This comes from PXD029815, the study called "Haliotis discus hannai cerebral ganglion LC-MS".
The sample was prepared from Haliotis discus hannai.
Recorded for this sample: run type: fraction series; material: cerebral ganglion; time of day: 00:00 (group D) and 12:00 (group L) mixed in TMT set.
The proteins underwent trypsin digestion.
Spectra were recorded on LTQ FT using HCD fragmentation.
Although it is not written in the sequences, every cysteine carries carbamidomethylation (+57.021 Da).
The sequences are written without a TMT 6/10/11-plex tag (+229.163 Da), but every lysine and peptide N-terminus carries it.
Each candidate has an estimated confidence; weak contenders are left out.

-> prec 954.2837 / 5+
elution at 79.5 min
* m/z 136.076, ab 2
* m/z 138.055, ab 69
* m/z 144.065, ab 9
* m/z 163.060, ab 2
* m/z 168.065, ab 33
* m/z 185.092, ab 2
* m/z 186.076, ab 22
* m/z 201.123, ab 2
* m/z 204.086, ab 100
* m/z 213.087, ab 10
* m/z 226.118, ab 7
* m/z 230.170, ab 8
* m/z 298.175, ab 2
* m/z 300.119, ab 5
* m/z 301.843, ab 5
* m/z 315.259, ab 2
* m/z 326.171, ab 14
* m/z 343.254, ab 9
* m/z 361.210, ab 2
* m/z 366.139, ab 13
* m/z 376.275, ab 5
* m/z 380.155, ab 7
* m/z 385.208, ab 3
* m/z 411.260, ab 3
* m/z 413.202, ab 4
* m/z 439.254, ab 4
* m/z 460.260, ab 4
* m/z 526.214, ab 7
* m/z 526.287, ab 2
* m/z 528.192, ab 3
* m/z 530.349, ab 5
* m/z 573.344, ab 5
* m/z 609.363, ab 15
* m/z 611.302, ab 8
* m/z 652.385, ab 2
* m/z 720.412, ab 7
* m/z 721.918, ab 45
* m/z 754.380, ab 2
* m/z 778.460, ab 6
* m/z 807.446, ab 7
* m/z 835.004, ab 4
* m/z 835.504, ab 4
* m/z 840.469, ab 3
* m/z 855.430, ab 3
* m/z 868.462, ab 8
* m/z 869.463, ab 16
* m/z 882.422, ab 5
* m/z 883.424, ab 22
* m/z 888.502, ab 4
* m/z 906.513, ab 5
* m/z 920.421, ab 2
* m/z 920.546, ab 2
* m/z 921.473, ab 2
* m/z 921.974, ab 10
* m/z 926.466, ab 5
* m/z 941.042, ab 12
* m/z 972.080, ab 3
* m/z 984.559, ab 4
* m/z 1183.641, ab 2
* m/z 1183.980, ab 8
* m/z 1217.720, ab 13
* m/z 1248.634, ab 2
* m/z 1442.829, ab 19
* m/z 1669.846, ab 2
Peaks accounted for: none
Proposed peptide: no peptide assigned
Precursor neutral mass: 4766.382 Da